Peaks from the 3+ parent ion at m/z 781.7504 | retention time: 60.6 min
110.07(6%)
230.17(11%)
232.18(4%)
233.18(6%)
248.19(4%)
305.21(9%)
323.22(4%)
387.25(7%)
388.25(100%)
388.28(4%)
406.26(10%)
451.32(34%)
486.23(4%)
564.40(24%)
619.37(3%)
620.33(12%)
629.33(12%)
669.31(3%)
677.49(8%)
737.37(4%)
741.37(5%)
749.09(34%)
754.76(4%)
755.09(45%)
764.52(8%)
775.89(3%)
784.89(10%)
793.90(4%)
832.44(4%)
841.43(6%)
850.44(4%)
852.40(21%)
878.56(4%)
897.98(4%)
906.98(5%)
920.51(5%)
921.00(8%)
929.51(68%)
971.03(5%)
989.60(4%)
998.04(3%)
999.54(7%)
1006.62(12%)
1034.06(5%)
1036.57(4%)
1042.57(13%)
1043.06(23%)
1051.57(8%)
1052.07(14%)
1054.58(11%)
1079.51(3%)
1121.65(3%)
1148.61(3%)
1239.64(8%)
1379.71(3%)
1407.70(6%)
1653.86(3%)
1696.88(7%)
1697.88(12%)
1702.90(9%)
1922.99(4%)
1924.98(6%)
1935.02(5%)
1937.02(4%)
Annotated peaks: 305.21 intact tag; 451.32 y1+; 486.23 b1+; 564.40 y2+; 620.33 b8-H3PO4++; 669.31 b8++; 677.49 y3+; 737.37 internal-PPRWAE; 741.37 b10-H3PO4++; 749.09 p-H3PO4+++; 764.52 y4+; 784.89 b11-H3PO4++; 841.43 b12-H3PO4++; 878.56 y5+; 897.98 b13-H3PO4++; 920.51 y13-H2O++; 921.00 y13-NH3++; 929.51 y13++; 989.60 y6-NH3+; 1006.62 y6+; 1121.65 y7+; 1239.64 b8-H3PO4+
Match: (+304.21)-T(+79.97)PPRWAEDQNSLLK(+304.21)
Match probability: 99%
Lower-ranked matches: none
Modified residues: a TMTpro tag on the N-terminus, phosphorylation on T1 and a TMTpro tag on K14 | Bonds covered: 8 of 13

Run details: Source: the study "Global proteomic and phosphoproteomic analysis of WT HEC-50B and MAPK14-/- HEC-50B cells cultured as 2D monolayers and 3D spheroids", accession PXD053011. Biological source: Homo sapiens. The sample: strain: HEC-50B; material: cells; time: 12 days culture; extract: phosphopeptides (Fe-NTA enrichment); mixed conditions: wild type and MAPK14 knockout, 2D monolayer and 3D spheroid; fraction: 1. enzyme=trypsin. MS/MS on Orbitrap Exploris 480, fragmentation by HCD.